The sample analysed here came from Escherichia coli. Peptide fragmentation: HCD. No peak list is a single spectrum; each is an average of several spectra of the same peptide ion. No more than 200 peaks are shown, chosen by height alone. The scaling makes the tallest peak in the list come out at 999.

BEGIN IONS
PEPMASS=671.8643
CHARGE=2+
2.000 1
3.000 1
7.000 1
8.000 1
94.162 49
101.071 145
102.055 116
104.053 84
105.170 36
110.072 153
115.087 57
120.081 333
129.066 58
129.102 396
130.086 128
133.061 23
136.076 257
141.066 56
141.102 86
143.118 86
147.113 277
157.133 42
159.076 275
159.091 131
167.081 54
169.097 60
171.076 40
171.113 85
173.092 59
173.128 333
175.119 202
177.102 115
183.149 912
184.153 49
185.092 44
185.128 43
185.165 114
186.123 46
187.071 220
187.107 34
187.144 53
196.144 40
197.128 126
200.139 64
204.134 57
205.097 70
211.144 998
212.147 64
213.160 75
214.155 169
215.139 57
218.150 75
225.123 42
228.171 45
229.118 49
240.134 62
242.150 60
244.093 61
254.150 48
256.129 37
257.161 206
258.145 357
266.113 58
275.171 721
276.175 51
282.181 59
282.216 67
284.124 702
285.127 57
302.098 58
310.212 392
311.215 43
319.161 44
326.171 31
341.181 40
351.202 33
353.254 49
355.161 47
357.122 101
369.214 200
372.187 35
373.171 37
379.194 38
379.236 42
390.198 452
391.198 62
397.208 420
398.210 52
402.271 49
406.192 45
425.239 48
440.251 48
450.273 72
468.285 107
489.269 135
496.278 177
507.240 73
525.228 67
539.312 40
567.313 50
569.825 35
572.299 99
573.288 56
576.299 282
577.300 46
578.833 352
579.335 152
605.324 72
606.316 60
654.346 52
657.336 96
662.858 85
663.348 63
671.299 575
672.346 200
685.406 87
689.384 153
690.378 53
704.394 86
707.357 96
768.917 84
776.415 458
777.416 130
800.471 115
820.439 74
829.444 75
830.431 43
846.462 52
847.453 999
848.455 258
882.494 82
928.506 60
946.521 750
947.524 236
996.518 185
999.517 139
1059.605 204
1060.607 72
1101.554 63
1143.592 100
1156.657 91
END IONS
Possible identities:
1. DAPLVASLSVN[+0.9840]QK | firm
Mods: deamidation on N11 | Chemical formula: C58H99N15O21 | Cleavages seen: 11 of 12 | Organism: Escherichia coli
Fragment matches: Q immonium = 101.071; y1-H2O = 129.102; y1-NH3 = 130.086; AP-CO internal = 141.102; VA-CO internal = 143.118; y1 = 147.113; a2 = 159.076; AP internal = 169.097; VA internal = 171.113; PL-CO internal = 183.149; PL-CO internal 13C = 184.153; LV-CO internal = 185.165; b2 = 187.071; SV internal = 187.107; PL internal = 211.144; PL internal 13C = 212.147; LV internal = 213.160; N[+0.9840]Q internal = 244.093; a3 = 256.129; y2-H2O = 257.161; y2-NH3 = 258.145; b3-H2O = 266.113; y2 = 275.171; y2 13C = 276.175; APL internal = 282.181; b3 = 284.124; b3 13C = 285.127; PLV internal = 310.212; PLV internal 13C = 311.215; a4 = 369.214; y3-H2O = 372.187; y3-NH3 = 373.171; b4-H2O = 379.194; y3 = 390.198; y3 13C = 391.198; b4 = 397.208; b4 13C = 398.210; a5 = 468.285; y4 = 489.269; b5 = 496.278; a6 = 539.312; b6 = 567.313; y11-H2O(2+) = 569.825; y5 = 576.299; y5 13C = 577.300; y11(2+) = 578.833; y11(2+) 13C = 579.335; b7 = 654.346; p-H2O(2+) = 662.858; p-NH3(2+) = 663.348; y6 = 689.384; y6 13C = 690.378; y7 = 776.415; y7 13C = 777.416; y8-H2O = 829.444; y8-NH3 = 830.431; y8 = 847.453; y8 13C = 848.455; y9-H2O = 928.506; y9 = 946.521; y9 13C = 947.524; y10 = 1059.605; y10 13C = 1060.607; y11 = 1156.657